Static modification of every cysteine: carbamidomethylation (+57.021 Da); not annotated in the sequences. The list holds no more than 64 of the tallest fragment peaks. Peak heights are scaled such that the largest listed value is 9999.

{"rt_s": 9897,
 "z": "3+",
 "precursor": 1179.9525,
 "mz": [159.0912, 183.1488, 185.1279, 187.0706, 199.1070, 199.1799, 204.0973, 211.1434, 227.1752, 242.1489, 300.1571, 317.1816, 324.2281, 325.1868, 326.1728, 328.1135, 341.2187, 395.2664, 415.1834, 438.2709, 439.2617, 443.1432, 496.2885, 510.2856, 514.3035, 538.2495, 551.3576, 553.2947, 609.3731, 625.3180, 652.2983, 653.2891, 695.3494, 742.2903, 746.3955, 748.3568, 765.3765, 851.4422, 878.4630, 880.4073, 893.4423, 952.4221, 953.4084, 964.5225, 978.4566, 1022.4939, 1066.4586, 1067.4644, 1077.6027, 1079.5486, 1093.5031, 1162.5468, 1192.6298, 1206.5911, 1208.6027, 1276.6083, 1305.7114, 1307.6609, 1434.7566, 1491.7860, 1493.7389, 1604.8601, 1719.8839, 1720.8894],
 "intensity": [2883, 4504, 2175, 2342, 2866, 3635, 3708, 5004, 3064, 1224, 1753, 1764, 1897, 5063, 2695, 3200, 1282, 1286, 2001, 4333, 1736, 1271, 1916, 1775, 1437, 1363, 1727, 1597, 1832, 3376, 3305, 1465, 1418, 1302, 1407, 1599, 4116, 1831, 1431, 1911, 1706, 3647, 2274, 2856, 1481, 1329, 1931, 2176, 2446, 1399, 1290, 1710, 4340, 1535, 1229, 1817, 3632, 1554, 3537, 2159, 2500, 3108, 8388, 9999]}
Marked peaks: immonium W (159.0912), y2-NH3 (187.0706), a2 (199.1799), y2 (204.0973), b2 (227.1752), y3-NH3 (300.1571), y3 (317.1816), internal PLL (324.2281), internal PLN (325.1868), internal LDP (326.1728), internal DDP (328.1135), internal LNI (341.2187), internal PLLA (395.2664), internal DLEG (415.1834), internal PLNI (438.2709), b4-H2O (496.2885), b4 (514.3035), internal PDDPL (538.2495), internal PLNII (551.3576), b5-H2O (609.3731), internal PLLADD (625.3180), b13^2 (746.3955), b15-H2O^2 (851.4422), b8 (964.5225), b9 (1077.6027), b10 (1192.6298), b11 (1305.7114), b12 (1434.7566), b13 (1491.7860), b14 (1604.8601), b15 (1719.8839), b15 M+1 (1720.8894)
Candidate: LIWTIAEHIDLEGLDPLLADDPDDPLNIIIAN (prob. 90%)
Modified residues: none | Monoisotopic mass: 3536.8290 Da | Intensity explained: 59% | Residues whose order the peaks leave open: W3-T4, I5-H8, P16-I29, A31-N32

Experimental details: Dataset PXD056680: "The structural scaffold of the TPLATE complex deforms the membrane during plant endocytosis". The material is from Arabidopsis thaliana. Proteolysis was carried out with trypsin.